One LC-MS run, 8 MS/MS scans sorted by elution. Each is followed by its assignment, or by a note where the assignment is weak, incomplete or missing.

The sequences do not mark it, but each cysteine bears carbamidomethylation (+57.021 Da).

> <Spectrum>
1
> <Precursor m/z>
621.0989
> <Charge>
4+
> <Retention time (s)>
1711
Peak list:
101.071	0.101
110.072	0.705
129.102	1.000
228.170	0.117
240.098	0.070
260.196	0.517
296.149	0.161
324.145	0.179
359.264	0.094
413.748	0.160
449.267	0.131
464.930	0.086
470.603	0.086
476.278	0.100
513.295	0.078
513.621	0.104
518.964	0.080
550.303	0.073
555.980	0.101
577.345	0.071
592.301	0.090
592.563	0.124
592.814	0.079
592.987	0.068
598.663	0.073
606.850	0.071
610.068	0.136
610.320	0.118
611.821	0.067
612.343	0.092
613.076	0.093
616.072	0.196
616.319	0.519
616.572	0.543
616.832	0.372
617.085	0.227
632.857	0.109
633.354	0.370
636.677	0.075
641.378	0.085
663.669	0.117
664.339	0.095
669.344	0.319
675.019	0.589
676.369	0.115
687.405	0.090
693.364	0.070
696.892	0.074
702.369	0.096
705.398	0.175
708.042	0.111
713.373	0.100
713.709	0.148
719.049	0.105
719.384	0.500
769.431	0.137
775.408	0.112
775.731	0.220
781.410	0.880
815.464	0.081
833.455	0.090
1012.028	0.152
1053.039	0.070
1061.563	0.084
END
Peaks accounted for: 260.20: y2+ +KL | 359.26: y3+ +V | 687.41: y6+ +NDV | 815.46: y7+ +Q | 664.34: y11++ | 413.75: b7++ | 449.27: b8++ +A | 577.35: b10++ +KQ | 641.38: b11++ +Q | 705.40: b12++ +Q | 470.60: b12+++ | 769.43: b13++ +Q | 513.30: b13+++ | 833.46: b14++ +Q | 555.98: b14+++ | 598.66: b15+++ +Q | 636.68: b16+++ +N | 1012.03: b17++ +D | 675.02: b17+++ | 1061.56: b18++ +V | 708.04: b18+++ | 719.38: y12-H2O++ | 632.86: b11-NH3++ | 696.89: b12-NH3++ | 1053.04: b18-NH3++ | 101.07: imm(Q) | 633.35: b11-NH3++ iso1
Candidate sequences:
* RAKKDNLAKQQQQQQNDVVKL as its M+1 isotope (99%)

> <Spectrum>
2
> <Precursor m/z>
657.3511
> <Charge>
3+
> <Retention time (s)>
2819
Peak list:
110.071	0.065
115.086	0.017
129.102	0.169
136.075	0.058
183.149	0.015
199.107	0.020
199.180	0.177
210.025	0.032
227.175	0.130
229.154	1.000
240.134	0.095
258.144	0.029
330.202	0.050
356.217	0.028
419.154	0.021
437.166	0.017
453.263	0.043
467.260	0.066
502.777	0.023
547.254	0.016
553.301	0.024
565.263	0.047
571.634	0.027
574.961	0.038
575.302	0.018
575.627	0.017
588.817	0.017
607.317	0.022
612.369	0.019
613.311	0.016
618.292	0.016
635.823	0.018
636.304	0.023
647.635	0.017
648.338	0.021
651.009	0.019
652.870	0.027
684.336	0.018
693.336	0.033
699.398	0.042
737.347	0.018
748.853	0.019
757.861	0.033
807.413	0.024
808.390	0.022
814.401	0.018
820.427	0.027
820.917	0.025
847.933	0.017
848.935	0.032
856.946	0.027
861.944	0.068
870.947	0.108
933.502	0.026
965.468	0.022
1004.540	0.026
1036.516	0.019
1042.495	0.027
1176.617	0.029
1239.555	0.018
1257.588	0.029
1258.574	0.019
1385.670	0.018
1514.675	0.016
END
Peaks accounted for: 229.15: y2+ +PL | 330.20: y3+ +T | 1036.52: y10+ | 635.82: y12++ +PH | 807.41: y16++ | 227.18: b2+ +LL | 356.22: b3+ +E | 612.37: b6+ +KGA | 699.40: b7+ +S | 933.50: b9+ +PH | 467.26: b9++ | 1004.54: b10+ +A | 502.78: b10++ | 553.30: b11++ +T | 1176.62: b12+ +A | 588.82: b12++ | 652.87: b13++ +K | 820.43: b16++ +N(deam)GY | 870.95: b17++ +T | 861.94: b17-H2O++ | 199.18: a2+ | 651.01: p-H2O+++ | 199.11: TP internal | 240.13: EK-H2O internal | 258.14: EK internal | 437.17: N(deam)GYT internal | 110.07: imm(H) | 136.08: imm(Y)
Candidate sequences:
* LLEKGASPHATAKN(deam)GYTPL as its M+1 isotope (90%)

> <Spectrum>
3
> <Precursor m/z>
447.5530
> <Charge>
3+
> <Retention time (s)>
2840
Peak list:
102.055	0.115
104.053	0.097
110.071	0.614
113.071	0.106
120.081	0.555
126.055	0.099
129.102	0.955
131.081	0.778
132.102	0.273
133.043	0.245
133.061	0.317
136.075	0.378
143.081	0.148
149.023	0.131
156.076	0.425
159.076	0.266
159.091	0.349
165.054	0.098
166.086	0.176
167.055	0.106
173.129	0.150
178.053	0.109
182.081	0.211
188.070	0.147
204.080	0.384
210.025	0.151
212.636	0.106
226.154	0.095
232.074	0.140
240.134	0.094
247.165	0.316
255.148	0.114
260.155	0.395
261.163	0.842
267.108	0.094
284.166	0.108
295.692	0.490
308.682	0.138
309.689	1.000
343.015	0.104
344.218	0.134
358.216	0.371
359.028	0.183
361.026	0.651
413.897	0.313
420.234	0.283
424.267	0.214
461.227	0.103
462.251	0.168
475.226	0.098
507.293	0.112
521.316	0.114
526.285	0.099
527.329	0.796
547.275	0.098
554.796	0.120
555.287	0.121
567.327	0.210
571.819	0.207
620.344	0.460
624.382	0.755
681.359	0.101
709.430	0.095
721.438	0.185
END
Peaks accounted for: 156.08: y1+ +H | 255.15: y2+ +V | 567.33: y5+ +PKS | 284.17: y5++ | 681.36: y6+ +N | 462.25: y8++ +LE | 555.29: y9++ +W | 232.07: b2+ +CA | 133.04: a1+ | 204.08: a2+ | 102.06: imm(E) | 110.07: imm(H) | 159.09: imm(W)
Candidate sequences:
* CAWLENPKSVH (85%)
* something else (15%)

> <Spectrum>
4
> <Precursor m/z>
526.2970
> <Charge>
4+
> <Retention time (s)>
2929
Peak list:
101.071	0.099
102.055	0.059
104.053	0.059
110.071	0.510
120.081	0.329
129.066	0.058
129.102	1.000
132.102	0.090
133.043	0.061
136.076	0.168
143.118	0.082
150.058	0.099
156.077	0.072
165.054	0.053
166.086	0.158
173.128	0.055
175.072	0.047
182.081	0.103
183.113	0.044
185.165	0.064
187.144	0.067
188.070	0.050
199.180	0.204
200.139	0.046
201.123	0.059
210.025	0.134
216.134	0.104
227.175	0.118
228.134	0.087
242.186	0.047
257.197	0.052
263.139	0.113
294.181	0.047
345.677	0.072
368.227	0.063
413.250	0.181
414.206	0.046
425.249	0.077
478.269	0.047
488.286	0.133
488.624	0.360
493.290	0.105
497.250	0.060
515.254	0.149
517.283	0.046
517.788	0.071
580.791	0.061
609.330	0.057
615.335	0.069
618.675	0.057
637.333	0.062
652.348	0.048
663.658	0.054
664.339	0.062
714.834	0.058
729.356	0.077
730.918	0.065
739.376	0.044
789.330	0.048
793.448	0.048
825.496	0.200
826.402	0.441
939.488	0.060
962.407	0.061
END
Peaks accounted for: no ion series assigned
Candidate sequences: unassigned

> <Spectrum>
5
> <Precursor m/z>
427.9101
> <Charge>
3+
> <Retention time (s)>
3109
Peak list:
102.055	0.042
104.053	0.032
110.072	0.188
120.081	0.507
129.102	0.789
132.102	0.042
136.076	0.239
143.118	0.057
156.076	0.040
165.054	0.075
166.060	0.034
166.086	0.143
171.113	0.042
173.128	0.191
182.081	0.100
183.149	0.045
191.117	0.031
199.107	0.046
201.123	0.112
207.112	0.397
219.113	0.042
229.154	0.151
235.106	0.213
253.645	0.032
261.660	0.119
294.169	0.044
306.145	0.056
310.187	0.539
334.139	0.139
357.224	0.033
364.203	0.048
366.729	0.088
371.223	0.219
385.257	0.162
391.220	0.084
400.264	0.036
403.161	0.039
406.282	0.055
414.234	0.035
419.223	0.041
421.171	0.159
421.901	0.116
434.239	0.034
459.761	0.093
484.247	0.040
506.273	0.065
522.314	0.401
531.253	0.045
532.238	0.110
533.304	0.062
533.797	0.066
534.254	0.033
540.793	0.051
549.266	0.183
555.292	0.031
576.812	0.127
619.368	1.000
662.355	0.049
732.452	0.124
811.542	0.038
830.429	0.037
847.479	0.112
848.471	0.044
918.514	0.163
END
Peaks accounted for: 132.10: y1+ +L | 229.15: y2+ +P | 385.26: y3+ +R | 522.31: y4+ +H | 261.66: y4++ | 619.37: y5+ +P | 310.19: y5++ | 732.45: y6+ +L | 366.73: y6++ | 847.48: y7+ +D | 918.51: y8+ +A | 459.76: y8++ | 576.81: y10++ +SF | 434.24: b4+ | 549.27: b5+ +D | 662.36: b6+ +L | 199.11: b2-NH3+ | 531.25: b5-H2O+ | 532.24: b5-NH3+ | 421.90: p-NH3+++ | 191.12: FA-CO internal | 207.11: SF-CO internal | 219.11: FA internal | 235.11: SF internal | 294.17: HR internal | 306.15: SFA internal | 334.14: FAD internal | 391.22: PHR internal | 421.17: SFAD internal | 110.07: imm(H) | 120.08: imm(F)
Candidate sequences:
* KSFADLPHRPL as its M+1 isotope (99%)

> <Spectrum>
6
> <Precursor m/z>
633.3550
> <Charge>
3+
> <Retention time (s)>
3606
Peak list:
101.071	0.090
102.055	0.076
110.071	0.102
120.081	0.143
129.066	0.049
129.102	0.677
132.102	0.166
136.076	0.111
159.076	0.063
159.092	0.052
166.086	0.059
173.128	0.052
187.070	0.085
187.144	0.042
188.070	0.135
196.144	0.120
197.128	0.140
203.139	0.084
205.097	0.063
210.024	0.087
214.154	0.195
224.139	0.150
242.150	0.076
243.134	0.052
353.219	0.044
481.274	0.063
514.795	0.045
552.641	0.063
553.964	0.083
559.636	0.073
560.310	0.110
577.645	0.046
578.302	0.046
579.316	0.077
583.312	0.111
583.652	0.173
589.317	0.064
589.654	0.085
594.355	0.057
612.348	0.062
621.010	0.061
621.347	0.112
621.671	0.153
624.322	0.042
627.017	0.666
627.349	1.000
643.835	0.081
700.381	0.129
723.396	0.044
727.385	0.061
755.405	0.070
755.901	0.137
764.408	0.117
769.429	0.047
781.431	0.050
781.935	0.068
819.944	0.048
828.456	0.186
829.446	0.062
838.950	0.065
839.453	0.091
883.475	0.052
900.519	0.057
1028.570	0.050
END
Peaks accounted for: 132.10: y1+ +L | 203.14: y2+ +A | 900.52: y8+ | 514.80: y9++ +Q | 579.32: y10++ +E | 643.84: y11++ +E | 700.38: y12++ +L | 764.41: y13++ +Q | 828.46: y14++ +K | 552.64: y14+++ | 242.15: b2+ +QL | 883.48: b15++ | 755.41: y13-H2O++ | 755.90: y13-NH3++ | 819.94: y14-NH3++ | 224.14: b2-H2O+ | 353.22: b3-NH3+ | 481.27: b4-NH3+ | 594.36: b5-NH3+ | 723.40: b6-NH3+ | 781.94: b13-NH3++ | 838.95: b14-H2O++ | 839.45: b14-NH3++ | 101.07: a1+ | 214.15: a2+ | 627.02: p-H2O+++ | 627.35: p-NH3+++ | 159.08: DA-CO internal | 187.07: DA internal | 243.13: LE internal | 102.06: imm(E)
Candidate sequences:
* QLKQLEEQNARLKDAL as its M+1 isotope (99%)

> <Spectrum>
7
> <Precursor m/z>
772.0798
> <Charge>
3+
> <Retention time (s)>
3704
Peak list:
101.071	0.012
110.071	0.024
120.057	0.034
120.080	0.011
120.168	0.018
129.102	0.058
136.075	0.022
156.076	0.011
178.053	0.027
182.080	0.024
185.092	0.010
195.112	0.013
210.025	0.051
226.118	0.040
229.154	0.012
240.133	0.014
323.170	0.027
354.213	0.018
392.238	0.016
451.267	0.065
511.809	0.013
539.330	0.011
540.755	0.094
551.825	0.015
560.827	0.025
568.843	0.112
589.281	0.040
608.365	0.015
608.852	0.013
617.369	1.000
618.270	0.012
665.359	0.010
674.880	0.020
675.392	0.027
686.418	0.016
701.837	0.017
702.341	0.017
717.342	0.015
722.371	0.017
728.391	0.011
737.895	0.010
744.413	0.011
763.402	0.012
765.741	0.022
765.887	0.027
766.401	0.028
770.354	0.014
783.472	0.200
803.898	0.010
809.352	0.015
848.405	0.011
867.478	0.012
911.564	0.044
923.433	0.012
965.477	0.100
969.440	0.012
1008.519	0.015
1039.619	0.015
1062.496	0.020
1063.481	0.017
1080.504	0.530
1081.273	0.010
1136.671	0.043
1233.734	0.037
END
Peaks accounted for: 686.42: y6+ | 783.47: y7+ +P | 392.24: y7++ | 911.56: y8+ +K | 1039.62: y9+ +Q | 1136.67: y10+ +P | 568.84: y10++ | 1233.73: y11+ +P | 617.37: y11++ | 674.88: y12++ +D | 965.48: b9+ | 1080.50: b10+ +D | 540.76: b10++ | 589.28: b11++ +P | 701.84: b13++ +PQ | 765.89: b14++ +K | 608.37: y11-H2O++ | 608.85: y11-NH3++ | 1062.50: b10-H2O+ | 1063.48: b10-NH3+ | 765.74: p-H2O+++ | 195.11: PP internal | 226.12: PQ internal | 323.17: PPQ internal | 354.21: PQK internal | 451.27: PPQK internal | 101.07: imm(Q) | 110.07: imm(H) | 702.34: b13++ iso1
Candidate sequences:
* ASLGDRLHDDPPQKPPRSITL as its M+1 isotope (90%)

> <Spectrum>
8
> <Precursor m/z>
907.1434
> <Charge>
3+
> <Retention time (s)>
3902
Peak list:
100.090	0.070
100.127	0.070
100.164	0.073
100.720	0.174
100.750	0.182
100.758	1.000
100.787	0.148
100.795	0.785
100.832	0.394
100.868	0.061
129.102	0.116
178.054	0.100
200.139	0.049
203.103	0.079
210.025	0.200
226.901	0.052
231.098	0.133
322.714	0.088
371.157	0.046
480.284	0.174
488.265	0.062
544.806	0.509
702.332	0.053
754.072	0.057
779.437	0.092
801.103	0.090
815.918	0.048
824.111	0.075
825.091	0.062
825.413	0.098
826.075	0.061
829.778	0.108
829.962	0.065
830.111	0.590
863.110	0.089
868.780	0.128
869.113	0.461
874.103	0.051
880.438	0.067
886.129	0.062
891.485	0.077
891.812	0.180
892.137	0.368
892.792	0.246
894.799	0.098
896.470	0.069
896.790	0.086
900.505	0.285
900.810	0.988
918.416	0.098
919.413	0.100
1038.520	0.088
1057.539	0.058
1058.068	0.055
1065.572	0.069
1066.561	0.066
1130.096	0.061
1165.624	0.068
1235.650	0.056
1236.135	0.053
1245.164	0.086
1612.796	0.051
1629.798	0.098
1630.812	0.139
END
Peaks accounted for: 322.71: y5++ | 480.28: y8++ +VSE | 544.81: y9++ +E | 900.51: y16++ | 1065.57: y19++ +NTD | 829.78: y23+++ | 231.10: b2+ +TE | 702.33: b7+ | 918.42: b9+ +TD | 1629.80: b16+ | 1235.65: y23-NH3++ | 371.16: b4-H2O+ | 1612.80: b16-NH3+ | 203.10: a2+ | 900.81: p-NH3+++ | 830.11: y23+++ iso1 | 919.41: b9+ iso1 | 1630.81: b16+ iso1
Candidate sequences:
* TESAAKNTDAVRAAKDEVSESRRLL as its M+2 isotope (80%)
* TESAAKN(deam)TDAVRAAKDEVSESRRLL as its M+1 isotope (10%)

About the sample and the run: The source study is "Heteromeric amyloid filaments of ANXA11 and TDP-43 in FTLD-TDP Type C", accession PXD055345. Derived from Homo sapiens. Experimental condition: material: prefrontal cortex, sarkosyl-insoluble filament extract; clinical group: FTLD-TDP type C; extract: sarkosyl-insoluble, chymotrypsin digest; fraction: 4. Protein digestion was performed with chymotrypsin. These are HCD spectra acquired on Q Exactive Plus.